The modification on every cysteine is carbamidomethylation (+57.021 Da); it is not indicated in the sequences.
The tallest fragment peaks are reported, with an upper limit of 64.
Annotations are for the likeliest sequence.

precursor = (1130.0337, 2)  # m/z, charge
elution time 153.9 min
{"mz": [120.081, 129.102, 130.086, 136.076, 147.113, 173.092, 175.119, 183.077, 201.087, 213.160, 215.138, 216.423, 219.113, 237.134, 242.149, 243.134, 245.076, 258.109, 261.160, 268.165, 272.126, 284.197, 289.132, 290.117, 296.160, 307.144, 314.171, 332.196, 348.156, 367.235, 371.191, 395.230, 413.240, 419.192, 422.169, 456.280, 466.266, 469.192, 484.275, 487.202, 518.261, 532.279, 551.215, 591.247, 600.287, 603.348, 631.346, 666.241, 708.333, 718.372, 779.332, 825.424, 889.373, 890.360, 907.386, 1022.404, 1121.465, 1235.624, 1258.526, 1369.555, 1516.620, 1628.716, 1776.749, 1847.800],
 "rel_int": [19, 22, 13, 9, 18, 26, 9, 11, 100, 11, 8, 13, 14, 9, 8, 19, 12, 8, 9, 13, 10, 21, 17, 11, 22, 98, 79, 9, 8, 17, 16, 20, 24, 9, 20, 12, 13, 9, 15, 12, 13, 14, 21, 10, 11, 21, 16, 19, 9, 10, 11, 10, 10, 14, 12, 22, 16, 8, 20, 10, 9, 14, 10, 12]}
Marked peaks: 147.113 y1, 307.144 y2, 422.169 y3, 551.215 y4, 666.241 y5, 779.332 y6, 907.386 y7, 1022.404 y8, 1121.465 y9, 1258.526 y10, 1628.716 y13, 201.087 b2, 314.171 b3, 413.240 b4, 484.275 b5, 631.346 b6, 129.102 y1-H2O, 130.086 y1-NH3, 289.132 y2-H2O, 290.117 y2-NH3, 889.373 y7-H2O, 890.360 y7-NH3, 1369.555 y11-NH3, 183.077 b2-H2O, 296.160 b3-H2O, 395.230 b4-H2O, 466.266 b5-H2O, 173.092 a2, 456.280 a5, 603.348 a6, 213.160 internal-LV, 215.138 internal-LE-CO, 219.113 internal-AF, 237.134 internal-HV, 242.149 internal-QL, 243.134 internal-LE, 245.076 internal-DE, 258.109 internal-EQ, 261.160 internal-FL, 284.197 internal-ALV, 332.196 internal-AFL, 371.191 internal-LEQ, 518.261 internal-FLEQ, 120.081 imm. F
Best candidate: EALVAFLEQHVDQLDEDCK (very high)
Monoisotopic mass: 2258.0525 Da
Backbone bonds with an ion: 15 of 18
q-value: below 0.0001
Neutral mass: 2258.053 Da
Order not shown by the fragments: E1-A2, L7-Q9

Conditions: The study covers Candida albicans and Proteus mirabilis HI4320. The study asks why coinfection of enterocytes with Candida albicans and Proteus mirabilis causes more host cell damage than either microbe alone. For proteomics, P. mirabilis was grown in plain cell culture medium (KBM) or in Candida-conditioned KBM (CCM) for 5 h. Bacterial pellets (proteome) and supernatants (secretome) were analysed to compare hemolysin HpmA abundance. The sample: strain: HI4320; medium: KBM cell culture medium; treatment: none (unconditioned medium); time: 5 h. Proteins were proteolysed with trypsin. The instrument in this experiment was Q Exactive HF.